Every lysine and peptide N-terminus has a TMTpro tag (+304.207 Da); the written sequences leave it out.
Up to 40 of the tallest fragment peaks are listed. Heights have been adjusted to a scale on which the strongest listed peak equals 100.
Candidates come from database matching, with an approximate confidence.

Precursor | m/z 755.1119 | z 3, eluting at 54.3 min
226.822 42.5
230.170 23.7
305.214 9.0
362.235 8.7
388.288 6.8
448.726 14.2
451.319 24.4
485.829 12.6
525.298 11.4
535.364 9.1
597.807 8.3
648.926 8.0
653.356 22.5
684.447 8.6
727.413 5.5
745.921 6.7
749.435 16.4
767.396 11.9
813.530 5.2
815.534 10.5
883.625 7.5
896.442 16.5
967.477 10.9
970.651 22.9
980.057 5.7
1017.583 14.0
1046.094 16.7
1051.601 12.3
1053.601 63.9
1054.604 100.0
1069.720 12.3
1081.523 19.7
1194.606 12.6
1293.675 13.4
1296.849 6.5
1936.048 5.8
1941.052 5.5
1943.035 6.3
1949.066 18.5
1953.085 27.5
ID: GYQNEANLVSKK
Est. probability: 99%
Mods: only the fixed ones | Elemental formula: C82[13C]21H170N20[15N]6O29 | Theoretical neutral mass: 2262.3154 Da | Error: -0.7 ppm | Matched intensity: 40% | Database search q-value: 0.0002
Explained peaks: 305.214 is whole tag, 362.235 is b1, 451.319 is y1, 485.829 is y3++, 525.298 is b2, 535.364 is y4++, 648.926 is y6++, 653.356 is b3, 684.447 is y7++, 749.435 is precursor-NH3+++, 767.396 is b4, 883.625 is y2, 896.442 is b5, 967.477 is b6, 970.651 is y3, 1069.720 is y4, 1081.523 is b7, 1194.606 is b8, 1293.675 is b9, 1296.849 is y6

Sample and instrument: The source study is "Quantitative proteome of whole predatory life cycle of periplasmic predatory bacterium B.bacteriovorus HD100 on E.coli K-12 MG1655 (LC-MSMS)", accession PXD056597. Source species: Bdellovibrio bacteriovorus HD100. Conditions of this sample: strain: HD100 and K-12 MG1655; material: cell pellet; genotype: wild type; medium: Ca/HEPES buffer. enzyme=trypsin. Acquisition was done on Orbitrap Fusion Lumos.